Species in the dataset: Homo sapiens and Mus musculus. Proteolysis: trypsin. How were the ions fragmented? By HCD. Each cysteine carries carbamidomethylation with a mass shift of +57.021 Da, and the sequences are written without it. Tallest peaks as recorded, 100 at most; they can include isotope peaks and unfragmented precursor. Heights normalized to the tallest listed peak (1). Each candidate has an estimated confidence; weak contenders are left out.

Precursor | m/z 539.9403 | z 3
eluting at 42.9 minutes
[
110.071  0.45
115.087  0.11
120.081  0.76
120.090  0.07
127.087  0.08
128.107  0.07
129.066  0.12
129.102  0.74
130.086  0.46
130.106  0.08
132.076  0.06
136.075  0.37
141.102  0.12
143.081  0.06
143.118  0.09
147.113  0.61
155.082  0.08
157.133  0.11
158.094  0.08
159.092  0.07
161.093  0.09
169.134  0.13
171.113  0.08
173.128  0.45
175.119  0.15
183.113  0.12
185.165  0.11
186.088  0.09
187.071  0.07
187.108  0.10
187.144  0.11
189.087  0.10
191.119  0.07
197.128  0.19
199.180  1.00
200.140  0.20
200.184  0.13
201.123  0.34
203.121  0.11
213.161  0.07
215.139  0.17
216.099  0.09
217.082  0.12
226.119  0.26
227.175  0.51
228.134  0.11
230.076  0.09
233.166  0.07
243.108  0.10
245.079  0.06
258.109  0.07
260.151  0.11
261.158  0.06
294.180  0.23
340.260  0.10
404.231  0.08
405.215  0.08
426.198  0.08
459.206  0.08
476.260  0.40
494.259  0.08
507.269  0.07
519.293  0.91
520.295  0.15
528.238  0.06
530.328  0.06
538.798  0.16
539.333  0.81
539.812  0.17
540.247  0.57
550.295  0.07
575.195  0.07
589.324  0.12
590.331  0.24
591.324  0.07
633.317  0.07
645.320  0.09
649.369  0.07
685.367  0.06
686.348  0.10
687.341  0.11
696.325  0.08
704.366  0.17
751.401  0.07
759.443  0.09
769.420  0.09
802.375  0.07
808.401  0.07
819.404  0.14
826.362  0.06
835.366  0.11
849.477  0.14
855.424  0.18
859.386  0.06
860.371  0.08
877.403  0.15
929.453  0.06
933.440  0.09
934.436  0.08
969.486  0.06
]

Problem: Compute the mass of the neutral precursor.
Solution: From (m/z − 1.00728) × 3 we get 1616.799 Da.

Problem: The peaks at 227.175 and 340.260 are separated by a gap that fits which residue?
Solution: The peaks are 113.085 apart, matching leucine or isoleucine (L/I) with residue mass 113.084.

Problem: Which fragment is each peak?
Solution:
147.113 → y1 +K
294.180 → y2 +F
519.293 → y4 +PQ
260.151 → y4^2
590.331 → y5 +A
704.366 → y6 +N
819.404 → y7 +D
933.440 → y8 +N
696.325 → y12^2
227.175 → b2 +II
340.260 → b3 +L
685.367 → b6 +TDE
129.102 → y1-18
130.086 → y1-17
404.231 → y3-18
405.215 → y3-17
687.341 → y6-17
802.375 → y7-17
199.180 → a2
459.206 → internal-LTDE
120.081 → imm F
130.106 → y1-18+i
200.184 → a2+i
520.295 → y4+i
934.436 → y8+i

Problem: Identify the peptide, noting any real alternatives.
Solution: IILTDENDNAPQFK
ID confidence: near certain, 99%